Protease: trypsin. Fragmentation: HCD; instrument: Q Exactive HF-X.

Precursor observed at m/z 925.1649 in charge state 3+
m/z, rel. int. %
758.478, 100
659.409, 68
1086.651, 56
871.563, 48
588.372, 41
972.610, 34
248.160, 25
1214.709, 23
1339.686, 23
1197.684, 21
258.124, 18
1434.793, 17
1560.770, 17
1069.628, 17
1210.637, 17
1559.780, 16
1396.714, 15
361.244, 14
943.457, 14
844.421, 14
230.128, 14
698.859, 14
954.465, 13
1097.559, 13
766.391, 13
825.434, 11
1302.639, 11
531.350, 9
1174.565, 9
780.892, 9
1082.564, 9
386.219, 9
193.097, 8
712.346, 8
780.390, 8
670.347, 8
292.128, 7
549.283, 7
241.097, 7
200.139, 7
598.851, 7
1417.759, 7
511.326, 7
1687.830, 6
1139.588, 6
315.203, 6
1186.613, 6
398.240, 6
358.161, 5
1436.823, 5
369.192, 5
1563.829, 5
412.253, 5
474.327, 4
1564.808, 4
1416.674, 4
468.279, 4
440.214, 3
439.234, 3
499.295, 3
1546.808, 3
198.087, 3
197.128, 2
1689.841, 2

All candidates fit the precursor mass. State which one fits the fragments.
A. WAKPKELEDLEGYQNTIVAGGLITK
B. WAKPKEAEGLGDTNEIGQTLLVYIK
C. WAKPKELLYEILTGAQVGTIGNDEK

It's A: WAKPKELEDLEGYQNTIVAGGLITK.

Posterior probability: 99%
Annotated peaks:
y2	248.160
y3	361.244
y4	474.327
y5	531.350
y6	588.372
y7	659.409
y8	758.478
y9	871.563
y10	972.610
y11	1086.651
y12	1214.709
y14	1434.793
y15	1563.829
b2	258.124
b3	386.219
b9	1097.559
b9++	549.283
b10	1210.637
b11	1339.686
b11++	670.347
b12	1396.714
b12++	698.859
b13	1559.780
b13++	780.390
b14	1687.830
b14++	844.421
y11-NH3	1069.628
y12-NH3	1197.684
y12-H2O++	598.851
y14-NH3	1417.759
y15-NH3	1546.808
b3-NH3	369.192
b16-NH3++	943.457
a2	230.128
int AK	200.139
int YQ	292.128
int LED	358.161
int PKEL	468.279
int PKELED	712.346
b13++ 13C	780.892